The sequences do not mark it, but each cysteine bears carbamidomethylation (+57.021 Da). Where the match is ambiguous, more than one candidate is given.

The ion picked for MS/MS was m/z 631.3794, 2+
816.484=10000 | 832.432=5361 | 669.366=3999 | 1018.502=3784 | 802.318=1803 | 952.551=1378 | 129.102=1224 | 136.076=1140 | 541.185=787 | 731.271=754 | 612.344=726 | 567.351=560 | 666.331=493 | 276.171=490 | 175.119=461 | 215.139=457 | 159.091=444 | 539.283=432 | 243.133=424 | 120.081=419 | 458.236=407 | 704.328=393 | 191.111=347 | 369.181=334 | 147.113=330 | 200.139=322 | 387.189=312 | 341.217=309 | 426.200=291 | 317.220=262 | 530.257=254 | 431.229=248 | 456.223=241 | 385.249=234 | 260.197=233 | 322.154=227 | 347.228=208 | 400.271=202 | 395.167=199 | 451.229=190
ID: VAFKPTSTIGIK, probability 90%
Mods: none
Molecular formula: C59H100N14O16
Calculated mass: 1260.7442 Da
Matched intensity: 31%
Bonds covered: 4 of 11
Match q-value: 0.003
Organism: Chlamydomonas reinhardtii
Observed mass: 1260.744 Da
Stretches of unproven order: V1-K4, P5-I9
Assignments: Imm-F 120.081 | y1-H2O 129.102 | y1 147.113 | y2 260.197 | y3 317.220 | PTST internal 387.189 | y8 816.484

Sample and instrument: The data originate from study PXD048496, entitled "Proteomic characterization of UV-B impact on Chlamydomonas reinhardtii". The sample comes from Chlamydomonas reinhardtii. Digestion was done with trypsin. Acquisition instrument: Q Exactive HF.